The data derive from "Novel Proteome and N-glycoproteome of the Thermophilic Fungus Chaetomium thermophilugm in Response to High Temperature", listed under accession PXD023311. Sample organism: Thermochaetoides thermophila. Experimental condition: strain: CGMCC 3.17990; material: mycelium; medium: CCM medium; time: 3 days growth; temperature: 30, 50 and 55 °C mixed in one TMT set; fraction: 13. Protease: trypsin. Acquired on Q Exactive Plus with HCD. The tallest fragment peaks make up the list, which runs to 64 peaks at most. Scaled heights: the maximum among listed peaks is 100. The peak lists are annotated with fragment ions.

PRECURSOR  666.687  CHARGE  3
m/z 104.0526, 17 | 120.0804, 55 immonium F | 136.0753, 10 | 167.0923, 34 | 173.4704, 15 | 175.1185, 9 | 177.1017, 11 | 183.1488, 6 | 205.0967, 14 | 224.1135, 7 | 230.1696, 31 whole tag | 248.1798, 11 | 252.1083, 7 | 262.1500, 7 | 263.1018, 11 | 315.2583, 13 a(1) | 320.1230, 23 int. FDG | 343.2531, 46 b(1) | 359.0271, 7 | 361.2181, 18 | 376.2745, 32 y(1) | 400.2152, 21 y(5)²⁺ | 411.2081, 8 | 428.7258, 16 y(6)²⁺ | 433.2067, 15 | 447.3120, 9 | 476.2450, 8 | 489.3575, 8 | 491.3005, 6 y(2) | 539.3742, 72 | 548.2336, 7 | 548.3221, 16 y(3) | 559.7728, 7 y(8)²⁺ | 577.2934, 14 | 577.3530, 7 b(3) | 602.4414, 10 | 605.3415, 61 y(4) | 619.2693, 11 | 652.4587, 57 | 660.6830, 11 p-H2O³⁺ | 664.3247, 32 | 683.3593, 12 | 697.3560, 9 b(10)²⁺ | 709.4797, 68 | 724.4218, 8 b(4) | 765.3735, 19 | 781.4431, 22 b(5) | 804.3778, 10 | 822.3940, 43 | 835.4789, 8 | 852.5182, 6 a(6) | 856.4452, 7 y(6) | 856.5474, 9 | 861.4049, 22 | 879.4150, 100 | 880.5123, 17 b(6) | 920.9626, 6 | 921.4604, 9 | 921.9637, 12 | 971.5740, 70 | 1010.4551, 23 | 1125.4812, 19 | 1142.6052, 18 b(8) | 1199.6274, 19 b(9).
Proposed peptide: (+229.16)-ISFFGVFDGH(+57.02)GGDK(+229.16), probability 0.90
Mods: a TMT 6/10/11-plex tag on the N-terminus, carbamidomethylation on H10 and a TMT 6/10/11-plex tag on K14
Elemental formula: C87[13C]8H138N20[15N]2O25
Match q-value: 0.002
Measured neutral mass: 1997.039 Da
Residues whose order the peaks leave open: S2-F3, F7-D8